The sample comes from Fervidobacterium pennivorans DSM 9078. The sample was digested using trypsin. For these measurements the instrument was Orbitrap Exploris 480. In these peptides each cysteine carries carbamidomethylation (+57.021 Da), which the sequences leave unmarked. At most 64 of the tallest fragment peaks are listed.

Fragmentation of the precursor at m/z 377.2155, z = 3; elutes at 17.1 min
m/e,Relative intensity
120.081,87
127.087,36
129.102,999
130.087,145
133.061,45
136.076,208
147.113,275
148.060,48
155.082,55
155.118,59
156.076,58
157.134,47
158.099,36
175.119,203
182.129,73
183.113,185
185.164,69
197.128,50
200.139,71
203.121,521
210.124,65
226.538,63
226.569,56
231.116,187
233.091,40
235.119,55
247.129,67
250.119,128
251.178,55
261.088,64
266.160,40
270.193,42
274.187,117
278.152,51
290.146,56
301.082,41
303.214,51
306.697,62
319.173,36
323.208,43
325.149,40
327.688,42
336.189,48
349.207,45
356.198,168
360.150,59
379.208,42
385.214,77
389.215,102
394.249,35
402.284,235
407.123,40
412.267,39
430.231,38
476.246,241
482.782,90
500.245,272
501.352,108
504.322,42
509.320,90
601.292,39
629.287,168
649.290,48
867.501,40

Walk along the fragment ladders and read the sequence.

The precursor ion at m/z 377.2155 carries charge 3+, so its neutral mass is 1128.625 Da.

y fragments, read from the C-terminus, starting with one water and one proton (19.018):
y1 147.113: +128.095 = K
y2 303.214: +156.101 = R
y3 402.284: +99.070 = V
y4 501.352: +99.068 = V
From the last y ion to the whole peptide (MH+): 628.28 = an unassigned stretch

The b series goes from the N-terminus, and its starting value is a proton (1.007):
b2 270.193: +269.186 = possibly L/I + R
b3 385.214: +115.021 = D
b4 500.245: +115.031 = D
b5 629.287: +129.042 = E

So far the sequence reads (269.186 Da)DDEVVRK, with masses in place of the unread parts.

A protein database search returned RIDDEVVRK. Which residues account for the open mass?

269.186 = RI (calculated 269.185)
The whole peptide comes to 1128.625 Da, against 1128.625 measured.

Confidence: 99%
Annotation:
- 127.087: b2-NH3 2+
- 129.102: y1-H2O
- 130.087: y1-NH3
- 147.113: y1
- 251.178: y4 2+
- 270.193: b2
- 303.214: y2
- 306.697: y5-H2O 2+
- 385.214: b3
- 402.284: y3
- 500.245: b4
- 501.352: y4
- 601.292: a5
- 629.287: b5